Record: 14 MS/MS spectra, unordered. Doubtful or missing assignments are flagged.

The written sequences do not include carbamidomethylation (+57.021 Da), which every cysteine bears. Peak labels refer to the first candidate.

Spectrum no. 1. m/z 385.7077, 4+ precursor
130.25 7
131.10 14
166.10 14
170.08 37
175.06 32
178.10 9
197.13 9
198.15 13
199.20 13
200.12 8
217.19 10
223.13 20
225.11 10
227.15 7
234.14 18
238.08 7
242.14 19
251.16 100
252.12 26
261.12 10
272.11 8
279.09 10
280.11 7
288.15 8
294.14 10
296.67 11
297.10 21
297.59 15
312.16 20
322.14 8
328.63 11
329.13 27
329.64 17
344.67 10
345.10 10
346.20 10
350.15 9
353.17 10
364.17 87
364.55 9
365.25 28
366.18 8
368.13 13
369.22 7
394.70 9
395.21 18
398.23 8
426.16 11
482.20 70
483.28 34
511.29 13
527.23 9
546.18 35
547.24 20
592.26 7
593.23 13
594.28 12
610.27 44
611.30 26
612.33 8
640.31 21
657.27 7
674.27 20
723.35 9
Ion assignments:
ion	m/z
y1	175.06
y2	312.16
y4	546.18
y5	674.27
y6^2	394.70
b2	251.16
b3	364.17
b4	511.29
b5	640.31
y2-H2O	294.14
y5-NH3	657.27
a2	223.13
Call: LHLFELLQSM[Oxidation]HR
ID confidence: confident, 99%
Mods: oxidation on M10
Precursor mass error: -0.7 ppm
Explained intensity: 33%
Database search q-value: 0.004
Taxon: Trichodesmium erythraeum
Order not shown by the fragments: L1-H2, S9-M10

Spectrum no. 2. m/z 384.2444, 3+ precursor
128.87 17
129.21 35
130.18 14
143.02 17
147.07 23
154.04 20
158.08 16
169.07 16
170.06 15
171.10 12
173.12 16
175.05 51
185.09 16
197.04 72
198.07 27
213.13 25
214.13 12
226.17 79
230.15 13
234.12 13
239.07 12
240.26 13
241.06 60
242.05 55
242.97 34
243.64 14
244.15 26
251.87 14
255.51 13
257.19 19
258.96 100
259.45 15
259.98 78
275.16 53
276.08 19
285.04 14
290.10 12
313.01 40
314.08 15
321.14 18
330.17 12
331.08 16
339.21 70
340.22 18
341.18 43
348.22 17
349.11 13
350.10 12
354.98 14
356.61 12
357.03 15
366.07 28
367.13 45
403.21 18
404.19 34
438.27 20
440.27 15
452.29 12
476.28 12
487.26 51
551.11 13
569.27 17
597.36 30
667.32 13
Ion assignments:
ion	m/z
y1	147.07
y2	275.16
y4	487.26
b3	339.21
b4	452.29
y2-H2O	257.19
b3-H2O	321.14
Call: IPQIVLPDKK
ID confidence: confident, 99%
Mods: none
Precursor mass error: -0.7 ppm
Explained intensity: 15%
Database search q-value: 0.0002
Taxon: Trichodesmium erythraeum
Order not shown by the fragments: I1-Q3, V5-L6, P7-D8

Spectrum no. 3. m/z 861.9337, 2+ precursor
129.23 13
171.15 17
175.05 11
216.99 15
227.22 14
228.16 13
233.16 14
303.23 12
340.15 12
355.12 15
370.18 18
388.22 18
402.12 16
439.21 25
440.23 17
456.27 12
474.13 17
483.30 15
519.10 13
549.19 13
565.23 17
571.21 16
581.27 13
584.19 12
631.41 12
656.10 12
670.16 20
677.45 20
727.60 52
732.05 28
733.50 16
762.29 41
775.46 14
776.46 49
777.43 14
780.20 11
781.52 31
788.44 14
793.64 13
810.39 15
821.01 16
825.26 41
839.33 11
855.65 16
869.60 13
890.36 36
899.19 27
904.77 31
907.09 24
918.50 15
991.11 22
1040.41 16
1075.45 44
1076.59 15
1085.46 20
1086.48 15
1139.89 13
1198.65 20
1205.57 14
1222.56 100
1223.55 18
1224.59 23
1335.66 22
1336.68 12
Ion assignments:
ion	m/z
y1	175.05
y3	303.23
y4	402.12
y7	762.29
y8	890.36
y10	1075.45
y11	1222.56
y12	1335.66
b4	388.22
y11-NH3	1205.57
b4-H2O	370.18
b5-H2O	483.30
y10 13C	1076.59
y11 13C	1223.55
y12 13C	1336.68
Call: ATNTIFGQQTVCVAGR
ID confidence: confident, 99%
Mods: only the fixed ones
Precursor mass error: +0.5 ppm
Explained intensity: 30%
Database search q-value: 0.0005
Taxon: Trichodesmium erythraeum
Order not shown by the fragments: A1-T4, G7-Q8, T10-C12, A14-G15

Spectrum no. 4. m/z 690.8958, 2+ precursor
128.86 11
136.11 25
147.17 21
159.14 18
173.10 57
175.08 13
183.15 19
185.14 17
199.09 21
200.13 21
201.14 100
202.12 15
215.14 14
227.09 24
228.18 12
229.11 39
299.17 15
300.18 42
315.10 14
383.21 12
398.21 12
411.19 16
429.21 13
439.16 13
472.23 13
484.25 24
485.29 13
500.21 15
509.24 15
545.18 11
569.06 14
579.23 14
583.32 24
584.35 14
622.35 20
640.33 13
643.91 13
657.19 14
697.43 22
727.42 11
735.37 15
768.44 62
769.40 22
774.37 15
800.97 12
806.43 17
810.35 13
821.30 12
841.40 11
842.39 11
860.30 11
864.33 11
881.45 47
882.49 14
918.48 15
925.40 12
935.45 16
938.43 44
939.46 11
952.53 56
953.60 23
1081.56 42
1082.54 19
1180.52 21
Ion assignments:
ion	m/z
y1	147.17
y4	484.25
y5	583.32
y6	697.43
y7	768.44
y8	881.45
y9	952.53
y10	1081.56
y11	1180.52
b2	201.14
b3	300.18
b4	429.21
b5	500.21
b2-H2O	183.15
b4-H2O	411.19
a2	173.10
a5	472.23
y7 13C	769.40
y8 13C	882.49
y9 13C	953.60
y10 13C	1082.54
Call: SLVEALANVSHIK
ID confidence: confident, 99%
Mods: none
Precursor mass error: -0.2 ppm
Explained intensity: 50%
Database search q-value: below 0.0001
Taxon: Trichodesmium erythraeum
Order not shown by the fragments: S1-L2, S10-I12

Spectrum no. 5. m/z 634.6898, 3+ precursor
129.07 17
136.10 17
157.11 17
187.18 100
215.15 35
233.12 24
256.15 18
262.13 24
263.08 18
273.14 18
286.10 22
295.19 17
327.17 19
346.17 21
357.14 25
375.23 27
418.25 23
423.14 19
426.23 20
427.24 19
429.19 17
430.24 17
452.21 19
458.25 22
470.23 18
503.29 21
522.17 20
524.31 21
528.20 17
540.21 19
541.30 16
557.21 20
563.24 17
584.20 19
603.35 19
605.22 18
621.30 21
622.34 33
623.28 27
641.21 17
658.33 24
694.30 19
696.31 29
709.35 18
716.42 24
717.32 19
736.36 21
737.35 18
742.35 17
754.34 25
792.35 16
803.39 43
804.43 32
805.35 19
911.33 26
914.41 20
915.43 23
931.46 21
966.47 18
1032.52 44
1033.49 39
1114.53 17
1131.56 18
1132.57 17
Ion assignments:
ion	m/z
y2	262.13
y3	375.23
y6	716.42
y7	803.39
y8	931.46
y9	1032.52
y10	1131.56
b2	215.15
b3	286.10
b5	470.23
b6	557.21
b7	658.33
y1-H2O	129.07
y8-NH3	914.41
y10-NH3	1114.53
a2	187.18
b4 or y3-H2O	357.14
Call: TIAALSTLVTQSNNLIDK
ID confidence: confident, 99%
Mods: none
Precursor mass error: +0.3 ppm
Explained intensity: 34%
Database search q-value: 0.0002
Taxon: Trichodesmium erythraeum
Order not shown by the fragments: T1-I2, A4-L5, N13-L15, D17-K18

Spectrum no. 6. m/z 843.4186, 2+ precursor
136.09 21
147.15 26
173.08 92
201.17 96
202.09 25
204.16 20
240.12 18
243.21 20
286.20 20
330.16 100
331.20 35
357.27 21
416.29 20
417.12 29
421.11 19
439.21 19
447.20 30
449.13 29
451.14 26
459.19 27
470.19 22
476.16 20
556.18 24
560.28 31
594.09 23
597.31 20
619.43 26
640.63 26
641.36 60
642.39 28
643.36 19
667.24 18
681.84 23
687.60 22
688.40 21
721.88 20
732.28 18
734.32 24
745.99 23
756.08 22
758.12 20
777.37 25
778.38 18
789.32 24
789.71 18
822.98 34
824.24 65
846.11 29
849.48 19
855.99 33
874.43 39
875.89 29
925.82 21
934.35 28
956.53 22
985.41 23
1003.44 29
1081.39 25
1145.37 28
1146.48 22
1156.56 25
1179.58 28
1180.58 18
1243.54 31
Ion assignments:
ion	m/z
y1	147.15
y7	777.37
y10	1156.56
y11	1243.54
b2	201.17
b3	330.16
y2-NH3	243.21
a2	173.08
imm(Y)	136.09
Call: TVEISSYEEM[Oxidation]AVAIK
ID confidence: confident, 99%
Mods: oxidation on M10
Precursor mass error: -0.2 ppm
Explained intensity: 24%
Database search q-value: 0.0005
Taxon: Trichodesmium erythraeum
Order not shown by the fragments: T1-V2, S6-E8, E9-I14

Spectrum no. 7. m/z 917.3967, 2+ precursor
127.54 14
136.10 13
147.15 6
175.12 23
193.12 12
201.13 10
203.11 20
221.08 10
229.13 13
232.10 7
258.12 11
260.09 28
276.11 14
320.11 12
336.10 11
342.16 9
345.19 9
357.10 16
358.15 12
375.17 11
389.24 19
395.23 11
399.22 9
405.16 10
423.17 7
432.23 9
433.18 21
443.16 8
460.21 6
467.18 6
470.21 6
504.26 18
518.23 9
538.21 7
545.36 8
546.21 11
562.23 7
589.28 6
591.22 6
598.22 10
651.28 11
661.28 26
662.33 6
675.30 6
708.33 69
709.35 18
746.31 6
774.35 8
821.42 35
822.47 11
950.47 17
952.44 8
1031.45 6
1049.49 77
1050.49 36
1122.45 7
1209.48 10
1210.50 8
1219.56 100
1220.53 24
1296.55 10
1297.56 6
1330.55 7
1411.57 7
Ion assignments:
ion	m/z
y1	147.15
y2	276.11
y3	389.24
y4	504.26
y5	651.28
y6	708.33
y7	821.42
y8	952.44
y9	1049.49
y10	1209.48
y11	1296.55
y12	1411.57
b2	203.11
b3	260.09
b4	423.17
b5	538.21
b12	1330.55
y2-H2O	258.12
y9-H2O	1031.45
b4-H2O	405.16
a2	175.12
a3	232.10
a4	395.23
imm(Y)	136.10
y6 13C	709.35
y7 13C	822.47
y9 13C	1050.49
y10 13C	1210.50
y11 13C	1297.56
Call: AMGYDSCPMIGFDIEK
ID confidence: confident, 99%
Mods: only the fixed ones
Precursor mass error: +0.3 ppm
Explained intensity: 53%
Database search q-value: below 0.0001
Taxon: Trichodesmium erythraeum
Order not shown by the fragments: A1-M2

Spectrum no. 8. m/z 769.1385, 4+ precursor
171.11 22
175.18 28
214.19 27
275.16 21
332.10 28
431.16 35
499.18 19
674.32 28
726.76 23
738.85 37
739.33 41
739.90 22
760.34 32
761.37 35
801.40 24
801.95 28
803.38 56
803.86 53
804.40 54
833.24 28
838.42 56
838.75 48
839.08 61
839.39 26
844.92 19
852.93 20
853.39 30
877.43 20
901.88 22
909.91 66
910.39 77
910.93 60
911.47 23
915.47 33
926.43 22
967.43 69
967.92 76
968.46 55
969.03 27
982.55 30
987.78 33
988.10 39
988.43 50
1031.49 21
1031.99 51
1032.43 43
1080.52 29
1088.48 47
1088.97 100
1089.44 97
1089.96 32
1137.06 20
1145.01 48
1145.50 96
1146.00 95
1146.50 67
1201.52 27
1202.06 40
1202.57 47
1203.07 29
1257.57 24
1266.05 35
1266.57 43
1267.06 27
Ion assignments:
ion	m/z
y1	175.18
y11^2	674.32
y13^2	803.38
y14^2	853.39
y15^2	910.39
y16^2	967.92
y17^2	1031.99
y18^2	1088.97
y19^2	1145.50
y20^2	1202.06
y21^2	1266.05
y22^3	877.43
y23^3	915.47
y25^3	987.78
b2	171.11
Call: IGCNVQIINKDNVEEAQREEEGFIIR
ID confidence: confident, 99%
Mods: only the fixed ones
Precursor mass error: -1.6 ppm
Explained intensity: 28%
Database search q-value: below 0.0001
Taxon: Trichodesmium erythraeum
Order not shown by the fragments: A16-I25

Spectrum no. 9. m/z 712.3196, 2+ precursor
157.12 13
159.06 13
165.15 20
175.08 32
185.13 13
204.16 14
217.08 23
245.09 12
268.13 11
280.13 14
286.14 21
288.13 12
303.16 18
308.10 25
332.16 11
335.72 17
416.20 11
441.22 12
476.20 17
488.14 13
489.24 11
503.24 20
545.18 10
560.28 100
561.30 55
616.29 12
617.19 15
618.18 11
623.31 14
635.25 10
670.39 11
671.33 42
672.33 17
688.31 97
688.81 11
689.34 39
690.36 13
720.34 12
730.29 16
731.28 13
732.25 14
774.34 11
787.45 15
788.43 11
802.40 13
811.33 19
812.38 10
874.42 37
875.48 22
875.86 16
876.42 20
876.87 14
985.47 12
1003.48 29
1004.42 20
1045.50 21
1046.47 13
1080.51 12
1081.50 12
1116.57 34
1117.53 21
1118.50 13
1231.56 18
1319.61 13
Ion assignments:
ion	m/z
y2	204.16
y3	332.16
y5	476.20
y6	623.31
y8	811.33
y10	1045.50
y11	1116.57
b2	308.10
a2	280.13
y8 13C	812.38
y10 13C	1046.47
y11 13C	1117.53
Call: FCASFTSFGSQGK
ID confidence: probable, 90%
Mods: only the fixed ones
Precursor mass error: +0.6 ppm
Explained intensity: 17%
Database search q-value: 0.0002
Taxon: Trichodesmium erythraeum
Order not shown by the fragments: F1-C2, S4-F5, T6-S7, G9-S10, G12-K13

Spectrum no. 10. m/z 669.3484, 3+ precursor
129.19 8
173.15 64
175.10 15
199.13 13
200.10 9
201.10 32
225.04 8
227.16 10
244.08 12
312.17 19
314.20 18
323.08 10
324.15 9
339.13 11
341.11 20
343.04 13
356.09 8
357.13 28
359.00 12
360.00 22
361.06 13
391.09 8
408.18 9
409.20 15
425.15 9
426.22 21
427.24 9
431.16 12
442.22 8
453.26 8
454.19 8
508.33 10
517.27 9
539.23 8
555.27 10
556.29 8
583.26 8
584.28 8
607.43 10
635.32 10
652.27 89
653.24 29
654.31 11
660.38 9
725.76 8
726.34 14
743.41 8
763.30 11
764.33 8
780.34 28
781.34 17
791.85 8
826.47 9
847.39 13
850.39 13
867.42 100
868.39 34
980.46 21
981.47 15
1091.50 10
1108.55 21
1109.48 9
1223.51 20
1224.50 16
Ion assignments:
ion	m/z
y1	175.10
y2	312.17
y3	426.22
y4	555.27
y5	652.27
y6	780.34
y7	867.42
y8	980.46
y9	1108.55
y10	1223.51
y12^2	725.76
y14^2	847.39
b2	201.10
b3	314.20
b5	556.29
y3-H2O	408.18
y5-NH3	635.32
y6-NH3	763.30
y7-NH3	850.39
y9-NH3	1091.50
a2	173.15
y3-NH3 or b4-H2O	409.20
y5 13C	653.24
y6 13C	781.34
y7 13C	868.39
y8 13C	981.47
y9 13C	1109.48
y10 13C	1224.50
Call: SLILENLDQLSQPENHR
ID confidence: confident, 99%
Mods: none
Precursor mass error: +0.3 ppm
Explained intensity: 64%
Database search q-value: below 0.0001
Taxon: Trichodesmium erythraeum
Order not shown by the fragments: S1-L2, L4-E5, N6-L7

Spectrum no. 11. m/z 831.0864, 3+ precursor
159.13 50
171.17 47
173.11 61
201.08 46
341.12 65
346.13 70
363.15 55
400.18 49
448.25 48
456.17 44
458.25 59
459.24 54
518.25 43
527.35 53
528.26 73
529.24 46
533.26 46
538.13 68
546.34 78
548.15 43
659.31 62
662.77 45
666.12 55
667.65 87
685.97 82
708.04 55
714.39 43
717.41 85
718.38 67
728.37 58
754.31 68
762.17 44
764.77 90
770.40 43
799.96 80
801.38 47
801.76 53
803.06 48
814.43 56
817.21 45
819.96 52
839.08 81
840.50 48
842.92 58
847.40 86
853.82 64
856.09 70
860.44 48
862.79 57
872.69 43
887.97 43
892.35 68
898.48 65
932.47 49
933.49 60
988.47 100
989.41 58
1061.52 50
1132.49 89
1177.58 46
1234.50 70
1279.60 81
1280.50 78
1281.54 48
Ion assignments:
ion	m/z
y4	518.25
y6	717.41
y8	932.47
y9	1061.52
y10	1132.49
y11	1279.60
b2	201.08
b4	400.18
b16^2	887.97
a2	173.11
y11 13C	1280.50
Call: SLQAEQTQNLVFAESQAQETIR
ID confidence: probable, 90%
Mods: none
Precursor mass error: +0.9 ppm
Explained intensity: 18%
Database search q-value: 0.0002
Taxon: Trichodesmium erythraeum
Order not shown by the fragments: S1-L2, Q3-A4, E5-V11, S15-Q16, A17-Q18, E19-R22

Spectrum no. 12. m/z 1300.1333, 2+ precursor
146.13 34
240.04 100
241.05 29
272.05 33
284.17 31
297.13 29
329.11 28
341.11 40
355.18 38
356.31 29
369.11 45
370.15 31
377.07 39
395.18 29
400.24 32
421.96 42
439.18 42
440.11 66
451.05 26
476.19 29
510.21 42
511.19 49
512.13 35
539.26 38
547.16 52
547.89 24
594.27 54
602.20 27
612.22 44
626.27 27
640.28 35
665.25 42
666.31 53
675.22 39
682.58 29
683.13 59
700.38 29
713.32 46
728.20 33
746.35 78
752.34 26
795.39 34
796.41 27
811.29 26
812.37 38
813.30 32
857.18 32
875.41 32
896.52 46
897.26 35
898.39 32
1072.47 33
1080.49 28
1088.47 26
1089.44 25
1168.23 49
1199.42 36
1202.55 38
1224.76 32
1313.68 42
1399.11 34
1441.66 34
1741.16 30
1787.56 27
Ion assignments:
ion	m/z
y4	476.19
y5	547.16
y6	675.22
y7	746.35
y10	1088.47
y11	1202.55
b7	700.38
y3-H2O	329.11
b2-NH3	240.04
b3-NH3	369.11
b4-H2O	439.18
b4-NH3	440.11
b5-H2O	510.21
b5-NH3	511.19
b6-NH3	612.22
b8-H2O	795.39
Call: QQEAATALAEQQQNLTQAQAEAEK
ID confidence: probable, 90%
Mods: none
Precursor mass error: -0.0 ppm
Explained intensity: 31%
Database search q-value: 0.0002
Taxon: Trichodesmium erythraeum
Order not shown by the fragments: Q1-A7, L8-Q13, L15-Q17, E21-K24

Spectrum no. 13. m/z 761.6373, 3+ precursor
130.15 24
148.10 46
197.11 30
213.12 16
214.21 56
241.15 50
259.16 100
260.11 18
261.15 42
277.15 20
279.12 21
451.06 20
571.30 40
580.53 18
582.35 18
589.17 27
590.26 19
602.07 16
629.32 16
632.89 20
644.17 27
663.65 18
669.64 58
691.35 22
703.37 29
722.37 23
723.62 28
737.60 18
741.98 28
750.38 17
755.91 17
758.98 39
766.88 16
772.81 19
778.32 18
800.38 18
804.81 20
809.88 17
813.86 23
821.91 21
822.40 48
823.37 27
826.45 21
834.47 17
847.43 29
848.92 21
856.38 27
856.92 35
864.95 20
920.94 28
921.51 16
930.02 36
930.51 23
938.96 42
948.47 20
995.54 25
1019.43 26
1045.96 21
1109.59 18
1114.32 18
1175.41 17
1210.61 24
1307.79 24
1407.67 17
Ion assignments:
ion	m/z
y1	148.10
y2	277.15
y13^2	778.32
b9	1109.59
b10	1210.61
b12^2	691.35
b13^2	772.81
b17^3	669.64
b7-NH3	826.45
b15-H2O^2	864.95
a2	214.21
parent-H2O^3	755.91
Call: QIDNEKDHETNGYDSEMEE
ID confidence: probable, 90%
Mods: none
Precursor mass error: -0.7 ppm
Explained intensity: 20%
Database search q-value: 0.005
Taxon: Trichodesmium erythraeum
Order not shown by the fragments: Q1-K6, D7-E9, N11-G12, D14-M17

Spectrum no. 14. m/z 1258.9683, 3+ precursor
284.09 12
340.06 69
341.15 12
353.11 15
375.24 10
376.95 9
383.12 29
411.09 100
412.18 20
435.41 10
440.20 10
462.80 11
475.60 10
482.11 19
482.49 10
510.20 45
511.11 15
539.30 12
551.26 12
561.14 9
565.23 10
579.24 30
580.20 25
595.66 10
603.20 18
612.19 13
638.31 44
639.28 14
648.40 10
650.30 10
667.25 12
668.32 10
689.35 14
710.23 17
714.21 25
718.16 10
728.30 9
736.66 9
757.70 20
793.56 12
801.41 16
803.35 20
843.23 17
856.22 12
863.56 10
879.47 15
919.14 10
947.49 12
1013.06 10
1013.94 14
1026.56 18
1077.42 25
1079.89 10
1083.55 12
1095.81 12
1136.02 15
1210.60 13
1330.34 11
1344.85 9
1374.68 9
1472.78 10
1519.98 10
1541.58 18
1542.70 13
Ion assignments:
ion	m/z
y3	375.24
y7	689.35
y10	1026.56
y26^2	1344.85
b4	340.06
b5	411.09
b6	510.20
b7-H2O	579.24
a5	383.12
b5 13C	412.18
b6 13C	511.11
Call: [Gln->pyro-Glu]-QGNGAVSVIDYPEGPDGLPVLEVMNITSHLSGGILDK
ID confidence: possible, 60%

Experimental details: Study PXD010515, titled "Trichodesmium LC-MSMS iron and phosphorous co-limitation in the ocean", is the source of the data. The sample was taken from Trichodesmium erythraeum IMS101. Sample details: strain: IMS101. Cleavage enzyme: trypsin. Measured on Orbitrap Fusion. Low-resolution MS/MS; allow 0.5 m/z on fragment masses.